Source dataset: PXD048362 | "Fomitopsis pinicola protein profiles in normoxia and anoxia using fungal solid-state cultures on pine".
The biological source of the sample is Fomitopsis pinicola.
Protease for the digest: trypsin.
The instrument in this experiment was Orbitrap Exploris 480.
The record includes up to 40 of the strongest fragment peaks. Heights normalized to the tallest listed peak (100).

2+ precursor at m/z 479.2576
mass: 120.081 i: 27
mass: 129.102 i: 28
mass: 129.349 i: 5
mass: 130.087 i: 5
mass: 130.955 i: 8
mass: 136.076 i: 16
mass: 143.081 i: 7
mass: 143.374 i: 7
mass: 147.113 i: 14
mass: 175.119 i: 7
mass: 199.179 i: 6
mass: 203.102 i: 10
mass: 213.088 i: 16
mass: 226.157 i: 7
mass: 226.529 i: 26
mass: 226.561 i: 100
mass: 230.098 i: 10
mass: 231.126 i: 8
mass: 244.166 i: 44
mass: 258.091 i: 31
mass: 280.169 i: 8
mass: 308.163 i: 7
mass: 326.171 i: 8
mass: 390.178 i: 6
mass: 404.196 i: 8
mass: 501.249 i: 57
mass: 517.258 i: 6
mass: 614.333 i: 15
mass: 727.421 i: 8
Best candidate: ETLLPC(cam)PK (near certain)
Backbone bonds with an ion: 6 of 7
Measured neutral mass: 956.501 Da
Stretches of unproven order: E1-T2
Peak labels:
- 129.102: y1-H2O+
- 130.087: y1-NH3+
- 147.113: y1+
- 203.102: a2+
- 213.088: b2-H2O+
- 226.157: y2-H2O+
- 244.166: y2+
- 326.171: b3-H2O+
- 404.196: y3+
- 501.249: y4+
- 614.333: y5+
- 727.421: y6+